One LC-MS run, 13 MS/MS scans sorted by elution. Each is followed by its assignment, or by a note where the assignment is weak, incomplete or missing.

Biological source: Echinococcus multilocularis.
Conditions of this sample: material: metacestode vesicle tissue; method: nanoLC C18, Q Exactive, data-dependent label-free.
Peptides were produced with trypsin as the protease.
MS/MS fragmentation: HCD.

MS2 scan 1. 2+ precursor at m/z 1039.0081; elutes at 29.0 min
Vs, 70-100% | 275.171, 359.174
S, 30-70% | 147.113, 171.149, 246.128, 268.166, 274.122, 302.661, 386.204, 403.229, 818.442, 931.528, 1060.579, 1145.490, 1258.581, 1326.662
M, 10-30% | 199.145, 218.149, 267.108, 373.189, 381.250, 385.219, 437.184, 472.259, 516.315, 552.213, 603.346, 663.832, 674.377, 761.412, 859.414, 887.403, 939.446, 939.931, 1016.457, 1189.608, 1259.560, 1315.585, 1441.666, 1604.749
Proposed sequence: VVC[+57.0215]LYDHEEIGSASLQGAK via the M+1 peak
Estimated probability: 99%
Chemical formula: C89H142N24O31S | Bond coverage: 17 of 18 | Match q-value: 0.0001 | Source protein: Aspartyl aminopeptidase (EmuJ_001083400, A0A068YIJ3) | Taxon: Echinococcus multilocularis
Annotation:
* 147.113 = y1+
* 171.149 = a2+
* 199.145 = b2+
* 218.149 = y2+
* 246.128 = int(C[+57.0215]L-CO)
* 267.108 = int(HE)
* 274.122 = int(C[+57.0215]L)
* 275.171 = y3+
* 359.174 = b3+
* 373.189 = int(VC[+57.0215]L)
* 385.219 = y4-H2O+
* 386.204 = y4-NH3+
* 403.229 = y4+
* 437.184 = int(C[+57.0215]LY)
* 472.259 = b4+
* 516.315 = y5+
* 552.213 = int(C[+57.0215]LYD)
* 603.346 = y6+
* 663.832 = y13++
* 674.377 = y7+
* 761.412 = y8+
* 818.442 = y9+
* 859.414 = y16++
* 887.403 = b7+
* 931.528 = y10+
* 939.446 = y17++
* 1016.457 = b8+
* 1060.579 = y11+
* 1145.490 = b9+
* 1189.608 = y12+
* 1258.581 = b10+
* 1315.585 = b11+
* 1326.662 = y13+
* 1441.666 = y14+
* 1604.749 = y15+

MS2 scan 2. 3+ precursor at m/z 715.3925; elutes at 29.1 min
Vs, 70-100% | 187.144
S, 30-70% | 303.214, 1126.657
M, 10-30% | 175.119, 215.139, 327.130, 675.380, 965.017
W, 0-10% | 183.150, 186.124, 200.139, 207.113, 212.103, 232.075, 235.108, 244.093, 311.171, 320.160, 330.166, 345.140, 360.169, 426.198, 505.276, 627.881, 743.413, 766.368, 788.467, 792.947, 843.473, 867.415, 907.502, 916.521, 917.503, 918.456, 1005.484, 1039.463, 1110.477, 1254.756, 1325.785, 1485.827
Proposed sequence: TLDGATVC[+57.0215]AKPLGAIGISDKR via the M+1 peak
Estimated probability: 99%
Chemical formula: C91H159N27O30S | Bond coverage: 14 of 20 | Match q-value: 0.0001 | Source protein: Fascin 2 (EmuJ_000181100, A0A087W040) | Taxon: Echinococcus multilocularis
Annotation:
* 175.119 = y1+
* 187.144 = a2+
* 200.139 = int(AK)
* 215.139 = b2+
* 232.075 = int(C[+57.0215]A)
* 244.093 = int(DGA)
* 303.214 = y2+
* 330.166 = b3+
* 345.140 = int(DGAT)
* 360.169 = int(C[+57.0215]AK)
* 505.276 = y4+
* 627.881 = y12++
* 675.380 = y6+
* 743.413 = y14++
* 788.467 = y7+
* 792.947 = y15++
* 843.473 = y16++
* 907.502 = y18++
* 916.521 = y9+
* 965.017 = y19++
* 1126.657 = y11+
* 1254.756 = y12+
* 1325.785 = y13+
* 1485.827 = y14+

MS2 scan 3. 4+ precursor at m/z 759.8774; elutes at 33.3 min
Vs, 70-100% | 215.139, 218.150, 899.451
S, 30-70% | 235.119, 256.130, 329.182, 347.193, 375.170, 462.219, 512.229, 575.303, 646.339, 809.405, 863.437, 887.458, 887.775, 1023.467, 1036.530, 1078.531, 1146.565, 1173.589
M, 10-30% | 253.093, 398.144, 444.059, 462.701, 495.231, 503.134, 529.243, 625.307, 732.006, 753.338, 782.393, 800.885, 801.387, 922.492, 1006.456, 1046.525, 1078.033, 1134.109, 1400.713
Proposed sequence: TIC[+57.0215]PSALHSNGVPHYNLHNLYALDEAK via the M+2 peak
Estimated probability: 95%
Chemical formula: C134H204N38O41S | Bond coverage: 16 of 26 | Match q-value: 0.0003 | Source protein: Lysosomal alpha glucosidase (EmuJ_000141000, A0A077RD32) | Taxon: Echinococcus multilocularis
Annotation:
* 215.139 = b2+
* 218.150 = y2+
* 235.119 = int(PH)
* 256.130 = int(PSA)
* 329.182 = y3-H2O+
* 347.193 = y3+
* 375.170 = b3+
* 462.219 = y4+
* 512.229 = int(PHYN)
* 575.303 = y5+
* 625.307 = int(PHYNL)
* 646.339 = y6+
* 782.393 = y13++
* 809.405 = y7+
* 899.451 = y15++
* 922.492 = y8+
* 1036.530 = y9+
* 1078.033 = y19++
* 1078.531 = y19++ M+1
* 1146.565 = y20++
* 1173.589 = y10+
* 1400.713 = y12+

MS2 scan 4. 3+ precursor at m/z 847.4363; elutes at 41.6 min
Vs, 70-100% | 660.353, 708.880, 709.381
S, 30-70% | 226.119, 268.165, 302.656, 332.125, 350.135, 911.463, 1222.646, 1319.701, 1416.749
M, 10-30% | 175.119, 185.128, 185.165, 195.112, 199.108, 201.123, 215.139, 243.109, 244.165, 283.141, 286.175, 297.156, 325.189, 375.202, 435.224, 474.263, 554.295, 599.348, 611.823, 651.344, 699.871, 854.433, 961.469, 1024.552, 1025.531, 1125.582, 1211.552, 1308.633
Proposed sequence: GVSSGASLGAAYTPPPTLGFEQFGVK via the M+2 peak
Estimated probability: 90%
Chemical formula: C116H176N28O36 | Bond coverage: 7 of 25 | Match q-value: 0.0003 | Source protein: 2-oxoglutarate dehydrogenase, mitochondrial (EmuJ_000429700, A0A068XXW5) | Taxon: Echinococcus multilocularis
Annotation:
* 195.112 = int(PP)
* 199.108 = int(TP)
* 201.123 = int(SL)
* 215.139 = int(TL)
* 226.119 = b3-H2O+
* 286.175 = y3-NH3+
* 554.295 = y10-H2O++
* 611.823 = y11++
* 651.344 = y12-H2O++
* 660.353 = y12++
* 699.871 = y13-H2O++
* 708.880 = y13++
* 709.381 = y13++ M+1
* 854.433 = y7+
* 911.463 = y8+
* 1024.552 = y9+
* 1125.582 = y10+
* 1222.646 = y11+
* 1319.701 = y12+
* 1416.749 = y13+

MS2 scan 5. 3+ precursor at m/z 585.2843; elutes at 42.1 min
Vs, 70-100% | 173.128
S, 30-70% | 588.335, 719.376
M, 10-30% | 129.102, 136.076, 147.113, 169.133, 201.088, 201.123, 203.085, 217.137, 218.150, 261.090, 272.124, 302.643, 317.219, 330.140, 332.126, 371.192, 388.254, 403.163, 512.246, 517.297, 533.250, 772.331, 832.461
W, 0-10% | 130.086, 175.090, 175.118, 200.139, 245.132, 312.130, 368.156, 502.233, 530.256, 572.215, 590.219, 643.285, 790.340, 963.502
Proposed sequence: TVSGGGAMEMLMAEAVAK via the M+1 peak
Estimated probability: 99%
Chemical formula: C72H125N19O25S3 | Bond coverage: 11 of 17 | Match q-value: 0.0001 | Source protein: T-complex protein 1 subunit beta (EmuJ_000702700, A0A068Y3Z8) | Taxon: Echinococcus multilocularis
Annotation:
* 129.102 = y1-H2O+
* 130.086 = y1-NH3+
* 147.113 = y1+
* 173.128 = a2+
* 175.090 = int(AM-CO)
* 200.139 = y2-H2O+
* 201.088 = int(AE)
* 201.123 = b2+
* 203.085 = int(AM)
* 217.137 = int(ML-CO)
* 218.150 = y2+
* 245.132 = int(ML)
* 261.090 = int(ME)
* 272.124 = int(AEA)
* 317.219 = y3+
* 332.126 = int(AME)
* 371.192 = int(AEAV)
* 388.254 = y4+
* 403.163 = int(MAEA)
* 512.246 = b7-H2O+
* 517.297 = y5+
* 530.256 = b7+
* 588.335 = y6+
* 643.285 = b8-H2O+
* 719.376 = y7+
* 772.331 = b9-H2O+
* 790.340 = b9+
* 832.461 = y8+
* 963.502 = y9+

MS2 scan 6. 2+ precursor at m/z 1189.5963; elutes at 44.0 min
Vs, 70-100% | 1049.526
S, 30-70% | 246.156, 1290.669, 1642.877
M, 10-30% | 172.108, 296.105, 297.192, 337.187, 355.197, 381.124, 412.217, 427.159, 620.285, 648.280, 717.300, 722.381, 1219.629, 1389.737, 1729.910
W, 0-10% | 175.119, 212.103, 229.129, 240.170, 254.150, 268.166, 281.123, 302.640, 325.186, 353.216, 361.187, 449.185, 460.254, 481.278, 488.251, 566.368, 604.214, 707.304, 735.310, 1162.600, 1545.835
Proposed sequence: C[+57.0215]YGPGLSPGVVAGIPTEFTIDAR via the M+1 peak
Estimated probability: 99%
Chemical formula: C106H165N27O33S | Bond coverage: 13 of 22 | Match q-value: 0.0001 | Source protein: Filamin (EmuJ_000716400, A0A068YBP2) | Taxon: Echinococcus multilocularis
Annotation:
* 175.119 = y1+
* 212.103 = int(GPG)
* 229.129 = y2-NH3+
* 246.156 = y2+
* 254.150 = int(PGV)
* 268.166 = int(PGL)
* 296.105 = a2+
* 325.186 = int(GPGL)
* 353.216 = int(PGVV)
* 355.197 = int(PGLS)
* 361.187 = y3+
* 381.124 = b3+
* 481.278 = int(PGVVAG)
* 620.285 = a6+
* 648.280 = b6+
* 717.300 = b7-H2O+
* 722.381 = y6+
* 735.310 = b7+
* 1049.526 = y9+
* 1162.600 = y10+
* 1219.629 = y11+
* 1290.669 = y12+
* 1389.737 = y13+
* 1545.835 = y15+
* 1642.877 = y16+
* 1729.910 = y17+

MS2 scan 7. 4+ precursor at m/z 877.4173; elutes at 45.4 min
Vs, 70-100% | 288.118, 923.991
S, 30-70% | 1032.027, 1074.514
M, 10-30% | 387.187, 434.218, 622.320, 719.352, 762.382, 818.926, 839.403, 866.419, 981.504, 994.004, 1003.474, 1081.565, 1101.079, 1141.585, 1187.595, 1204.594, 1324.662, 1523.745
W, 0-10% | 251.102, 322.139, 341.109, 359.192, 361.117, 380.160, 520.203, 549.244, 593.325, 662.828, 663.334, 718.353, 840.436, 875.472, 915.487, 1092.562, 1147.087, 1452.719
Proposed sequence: SAEVFSYAEDNMVTDPLLAQHLAHFGIDMQR via the M+1 peak
Estimated probability: 55%
Alternative assignments: SAEVFSYAEDN[+0.9840]MVTDPLLAQHLAHFGIDMQR (45%)
A deamidated peptide is hard to tell from a heavier isotope of the unmodified one.
Source protein: Ubiquitin carboxyl-terminal hydrolase (EmuJ_000095700, A0A087VYJ9) | Taxon: Echinococcus multilocularis
Annotation (top candidate):
* 251.102 = int(SY)
* 288.118 = b3+
* 322.139 = int(SYA)
* 359.192 = a4+
* 361.117 = int(DNM)
* 387.187 = b4+
* 434.218 = y3+
* 549.244 = y4+
* 662.828 = y11++
* 663.334 = y11++ M+1
* 718.353 = y12-NH3++
* 719.352 = y6+
* 762.382 = y13++
* 818.926 = y14++
* 866.419 = y7+
* 875.472 = y15++
* 915.487 = y16-NH3++
* 923.991 = y16++
* 981.504 = y17++
* 1003.474 = y8+
* 1032.027 = y18++
* 1074.514 = y9+
* 1081.565 = y19++
* 1147.087 = y20++
* 1187.595 = y10+
* 1324.662 = y11+
* 1452.719 = y12+
* 1523.745 = y13+

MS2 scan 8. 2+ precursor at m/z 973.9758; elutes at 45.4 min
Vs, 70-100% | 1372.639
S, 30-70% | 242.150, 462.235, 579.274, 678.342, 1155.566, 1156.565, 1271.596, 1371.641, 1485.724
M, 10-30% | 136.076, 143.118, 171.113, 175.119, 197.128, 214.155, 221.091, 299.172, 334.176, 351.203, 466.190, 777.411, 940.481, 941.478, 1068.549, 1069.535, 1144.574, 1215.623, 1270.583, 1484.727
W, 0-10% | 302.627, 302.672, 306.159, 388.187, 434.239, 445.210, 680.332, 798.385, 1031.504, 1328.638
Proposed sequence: YGIQITDSQYVVLC[+57.0215]MR via the M+1 peak
Estimated probability: 90%
Chemical formula: C85H136N22O26S2 | Bond coverage: 13 of 15
Annotation:
* 136.076 = immonium Y
* 143.118 = int(GI-CO)
* 171.113 = int(GI)
* 175.119 = y1+
* 214.155 = int(IQ-CO)
* 221.091 = b2+
* 242.150 = int(IQ)
* 299.172 = int(GIQ)
* 306.159 = y2+
* 334.176 = b3+
* 434.239 = a4+
* 445.210 = b4-NH3+
* 462.235 = b4+
* 466.190 = y3+
* 579.274 = y4+
* 678.342 = y5+
* 777.411 = y6+
* 798.385 = y13-NH3++
* 940.481 = y7+
* 941.478 = y7+ M+1
* 1155.566 = y9+
* 1156.565 = y9+ M+1
* 1270.583 = y10+
* 1271.596 = y10+ M+1
* 1371.641 = y11+
* 1372.639 = y11+ M+1
* 1484.727 = y12+
* 1485.724 = y12+ M+1

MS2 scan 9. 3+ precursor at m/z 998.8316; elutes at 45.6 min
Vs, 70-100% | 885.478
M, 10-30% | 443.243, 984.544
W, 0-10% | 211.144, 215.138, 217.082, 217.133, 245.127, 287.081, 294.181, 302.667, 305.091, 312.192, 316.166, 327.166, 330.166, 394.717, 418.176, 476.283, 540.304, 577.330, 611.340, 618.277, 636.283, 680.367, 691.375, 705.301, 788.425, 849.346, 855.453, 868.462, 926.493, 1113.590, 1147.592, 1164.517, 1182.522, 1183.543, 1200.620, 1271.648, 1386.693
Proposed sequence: GSC[+57.0215]IFASGSPFAPLTLDASEVPPNTSLTR via the M+2 peak
Estimated probability: 99%
Chemical formula: C131H206N34O44S | Bond coverage: 14 of 28 | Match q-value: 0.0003 | Source protein: Malic enzyme (EmuJ_001145700, A0A068YNF1) | Taxon: Echinococcus multilocularis
Annotation:
* 211.144 = int(PL)
* 215.138 = int(LT)
* 217.082 = int(SE)
* 217.133 = int(PF-CO)
* 245.127 = int(PF)
* 287.081 = b3-H2O+
* 294.181 = int(VPP)
* 305.091 = b3+
* 312.192 = int(PLT)
* 316.166 = int(PFA)
* 330.166 = int(TLD)
* 394.717 = y7++
* 418.176 = b4+
* 443.243 = y8++
* 476.283 = y4+
* 540.304 = int(PLTLD)
* 577.330 = y5+
* 611.340 = int(PLTLDA)
* 636.283 = b6+
* 691.375 = y6+
* 705.301 = b7-H2O+
* 788.425 = y7+
* 885.478 = y8+
* 984.544 = y9+
* 1113.590 = y10+
* 1164.517 = b12-H2O+
* 1182.522 = b12+
* 1200.620 = y11+
* 1271.648 = y12+
* 1386.693 = y13+

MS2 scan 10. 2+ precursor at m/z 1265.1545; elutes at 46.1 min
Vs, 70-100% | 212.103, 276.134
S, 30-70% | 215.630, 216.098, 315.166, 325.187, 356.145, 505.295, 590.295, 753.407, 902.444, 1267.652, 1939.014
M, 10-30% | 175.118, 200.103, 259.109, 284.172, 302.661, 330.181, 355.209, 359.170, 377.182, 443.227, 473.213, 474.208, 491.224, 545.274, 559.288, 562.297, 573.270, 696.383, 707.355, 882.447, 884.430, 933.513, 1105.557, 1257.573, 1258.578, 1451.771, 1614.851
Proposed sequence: FQTNVPN[+0.9840]IYAIGDVIEGPMLAHK via the M+1 peak
Estimated probability: 75%
Alternative assignments: FQTNVPNIYAIGDVIEGPMLAHK via the M+2 peak (15%)
A deamidated peptide is hard to tell from a heavier isotope of the unmodified one.
Source protein: Dihydrolipoyl dehydrogenase (EmuJ_000870200, A0A068Y997) | Taxon: Echinococcus multilocularis
Annotation (top candidate):
* 259.109 = b2-NH3+
* 276.134 = b2+
* 284.172 = y2+
* 315.166 = int(TNV)
* 355.209 = y3+
* 359.170 = b3-H2O+
* 377.182 = b3+
* 443.227 = int(QTNV)
* 473.213 = b4-H2O+
* 491.224 = b4+
* 562.297 = a5+
* 573.270 = b5-NH3+
* 590.295 = b5+
* 696.383 = y6+
* 753.407 = y7+
* 882.447 = y8+
* 1939.014 = y18+

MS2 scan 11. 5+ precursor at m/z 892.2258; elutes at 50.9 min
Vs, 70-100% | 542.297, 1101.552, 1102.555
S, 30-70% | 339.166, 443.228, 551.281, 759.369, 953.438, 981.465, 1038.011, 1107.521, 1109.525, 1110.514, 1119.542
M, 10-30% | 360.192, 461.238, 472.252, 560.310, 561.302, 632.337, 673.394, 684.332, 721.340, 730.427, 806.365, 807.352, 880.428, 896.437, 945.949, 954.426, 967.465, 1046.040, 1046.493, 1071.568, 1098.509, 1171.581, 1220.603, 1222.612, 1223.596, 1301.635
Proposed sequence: AAEQAHLWAELVFLYDRYEEYDNAVQTMMAHPTEAWR via the M+2 peak
Estimated probability: 55%
Annotation:
* 759.369 = y6+
* 806.365 = y14-NH3++
* 896.437 = y7+
* 967.465 = y8+
* 1098.509 = y9+
* 1107.521 = b10+
* 1220.603 = b11+

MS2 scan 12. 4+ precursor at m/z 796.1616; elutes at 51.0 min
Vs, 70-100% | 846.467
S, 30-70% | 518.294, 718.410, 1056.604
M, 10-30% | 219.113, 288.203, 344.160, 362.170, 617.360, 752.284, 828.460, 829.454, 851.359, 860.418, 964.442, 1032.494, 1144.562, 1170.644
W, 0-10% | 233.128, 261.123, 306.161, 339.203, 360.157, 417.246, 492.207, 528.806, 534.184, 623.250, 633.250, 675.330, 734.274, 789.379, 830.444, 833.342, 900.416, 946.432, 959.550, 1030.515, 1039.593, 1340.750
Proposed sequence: AFSDAMEVIP[+15.9949]YTLAENAGLNPIQTVTELR via the M+2 peak
Estimated probability: 90%
Chemical formula: C140H223N35O47S | Bond coverage: 16 of 28 | Source protein: T-complex protein 1 subunit delta (EmuJ_000909400, A0A068YGI4) | Taxon: Echinococcus multilocularis
Annotation:
* 219.113 = b2+
* 288.203 = y2+
* 339.203 = int(PIQ)
* 360.157 = int(MEV)
* 417.246 = y3+
* 492.207 = b5+
* 518.294 = y4+
* 528.806 = y9++
* 617.360 = y5+
* 623.250 = b6+
* 718.410 = y6+
* 734.274 = b7-H2O+
* 752.284 = b7+
* 828.460 = y7-H2O+
* 833.342 = b8-H2O+
* 846.467 = y7+
* 851.359 = b8+
* 946.432 = b9-H2O+
* 959.550 = y8+
* 964.442 = b9+
* 1056.604 = y9+
* 1170.644 = y10+
* 1340.750 = y12+

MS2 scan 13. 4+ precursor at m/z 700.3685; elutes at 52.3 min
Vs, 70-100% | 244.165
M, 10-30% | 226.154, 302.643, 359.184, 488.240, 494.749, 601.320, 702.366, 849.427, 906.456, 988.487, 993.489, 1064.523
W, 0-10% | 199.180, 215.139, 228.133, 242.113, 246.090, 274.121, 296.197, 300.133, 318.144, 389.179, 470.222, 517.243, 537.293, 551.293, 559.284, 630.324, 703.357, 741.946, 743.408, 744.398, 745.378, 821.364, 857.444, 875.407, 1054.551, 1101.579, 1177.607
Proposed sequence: IC[+57.0215]KDLINMLFSTALLASGFTLEDPK via the M+1 peak
Estimated probability: 99%
Chemical formula: C126H205N29O38S2 | Bond coverage: 16 of 24 | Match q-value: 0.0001 | Source protein: Heat shock protein 90 (EmuJ_000008700, A0A087VWA8) | Taxon: Echinococcus multilocularis
Annotation:
* 215.139 = int(TL)
* 226.154 = y2-H2O+
* 228.133 = int(IN)
* 244.165 = y2+
* 246.090 = int(NM)
* 274.121 = b2+
* 470.222 = y4-H2O+
* 488.240 = y4+
* 494.749 = b8++
* 517.243 = b4+
* 551.293 = b9++
* 601.320 = y5+
* 630.324 = b5+
* 702.366 = y6+
* 743.408 = b6+
* 745.378 = b13-H2O++
* 849.427 = y7+
* 857.444 = b7+
* 906.456 = y8+
* 988.487 = b8+
* 993.489 = y9+
* 1064.523 = y10+
* 1101.579 = b9+
* 1177.607 = y11+